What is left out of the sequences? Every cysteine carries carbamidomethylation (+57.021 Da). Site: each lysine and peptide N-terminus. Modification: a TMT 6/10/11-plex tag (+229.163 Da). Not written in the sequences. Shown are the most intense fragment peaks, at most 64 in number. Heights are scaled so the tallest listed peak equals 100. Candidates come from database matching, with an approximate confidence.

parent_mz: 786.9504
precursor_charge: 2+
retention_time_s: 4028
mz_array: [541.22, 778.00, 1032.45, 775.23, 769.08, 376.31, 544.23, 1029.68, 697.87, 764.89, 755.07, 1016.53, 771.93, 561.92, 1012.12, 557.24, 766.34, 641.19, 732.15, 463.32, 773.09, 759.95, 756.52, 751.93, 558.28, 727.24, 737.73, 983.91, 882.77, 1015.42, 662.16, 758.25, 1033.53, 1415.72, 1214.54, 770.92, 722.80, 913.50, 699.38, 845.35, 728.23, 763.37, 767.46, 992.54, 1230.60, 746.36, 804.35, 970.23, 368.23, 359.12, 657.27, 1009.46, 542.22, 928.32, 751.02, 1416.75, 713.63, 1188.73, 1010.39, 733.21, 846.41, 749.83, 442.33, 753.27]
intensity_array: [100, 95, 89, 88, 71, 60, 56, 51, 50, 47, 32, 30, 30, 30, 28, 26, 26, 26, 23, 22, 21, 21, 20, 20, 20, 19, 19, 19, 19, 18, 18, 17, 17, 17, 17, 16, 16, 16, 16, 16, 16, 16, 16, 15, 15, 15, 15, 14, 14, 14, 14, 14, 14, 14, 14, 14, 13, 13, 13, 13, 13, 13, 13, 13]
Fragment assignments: 541.22 -> y5, 1029.68 -> y9, 544.23 -> b3, 657.27 -> b4, 804.35 -> b5, 1032.45 -> b7, 376.31 -> y7-H2O++, 1015.42 -> b7-NH3, 778.00 -> parent-H2O++, 542.22 -> y5 M+1, 1033.53 -> b7 M+1
Plausible peptides:
  AQDLFLDGVPLR 90%
Elemental formula: C69[13C]4H118N17[15N]O20; Monoisotopic mass: 1571.8874 Da; Share of listed intensity explained: 31%; Cleavages seen: 4 of 11; Source protein: E3 ubiquitin-protein ligase RNF213 (RNF213, Q63HN8); Position in protein: 2728-2739; Protein's organism: Homo sapiens; Observed mass: 1571.886 Da; Order not fixed by the main ion series: A1-D3, L6-D7, G8-R12

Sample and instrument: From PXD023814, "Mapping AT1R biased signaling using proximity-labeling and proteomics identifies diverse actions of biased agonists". The origin of the sample is Homo sapiens. Doxycycline-induced AT1R-APEX cells, biotin-phenol/H2O2 labeling, TCA precipitation, streptavidin enrichment, LysC/trypsin on-bead digestion, SL-TMT labeling and pooling, Sep-Pak C18; Orbitrap Fusion / Fusion Lumos LC-MS/MS. Recorded for this sample: material: cells (streptavidin-enriched proximity-labeled proteins); genotype: doxycycline-inducible AT1R-APEX overexpression; extract: biotin-streptavidin enrichment; method: TMT multiplexed labeling, Orbitrap. The digestion used trypsin. Spectra were acquired by CID fragmentation. Low-resolution MS/MS; allow 0.5 m/z on fragment masses.